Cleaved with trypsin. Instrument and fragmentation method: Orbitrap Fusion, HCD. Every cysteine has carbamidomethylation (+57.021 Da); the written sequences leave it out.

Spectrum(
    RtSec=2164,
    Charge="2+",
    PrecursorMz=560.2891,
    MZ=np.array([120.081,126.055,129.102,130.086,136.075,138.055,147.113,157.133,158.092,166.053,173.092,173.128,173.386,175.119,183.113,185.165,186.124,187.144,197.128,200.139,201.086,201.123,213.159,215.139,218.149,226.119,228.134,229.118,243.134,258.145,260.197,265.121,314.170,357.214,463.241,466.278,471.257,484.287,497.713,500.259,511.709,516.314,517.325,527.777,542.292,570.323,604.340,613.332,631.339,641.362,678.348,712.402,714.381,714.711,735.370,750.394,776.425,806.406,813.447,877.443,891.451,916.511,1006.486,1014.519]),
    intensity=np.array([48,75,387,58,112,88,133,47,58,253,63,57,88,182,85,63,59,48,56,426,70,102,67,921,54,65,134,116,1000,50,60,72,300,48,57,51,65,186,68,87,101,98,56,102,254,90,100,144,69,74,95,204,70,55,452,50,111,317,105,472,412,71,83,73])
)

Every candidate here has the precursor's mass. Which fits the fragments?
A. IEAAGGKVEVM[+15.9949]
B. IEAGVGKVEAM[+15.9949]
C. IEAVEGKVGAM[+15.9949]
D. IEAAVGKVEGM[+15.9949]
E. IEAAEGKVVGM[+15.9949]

A fits best.

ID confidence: firm
Ion assignments:
- y1, 166.053
- y2, 265.121
- y6, 678.348
- y7, 735.370
- y8, 806.406
- y9, 877.443
- y10, 1006.486
- b2, 243.134
- b3, 314.170
- y2-CH4SO, 201.123
- y9-CH4SO, 813.447
- a2, 215.139
- int(EA-CO), 173.092
- int(GK), 186.124
- int(EA), 201.086
- int(VE), 229.118
- int(KVE), 357.214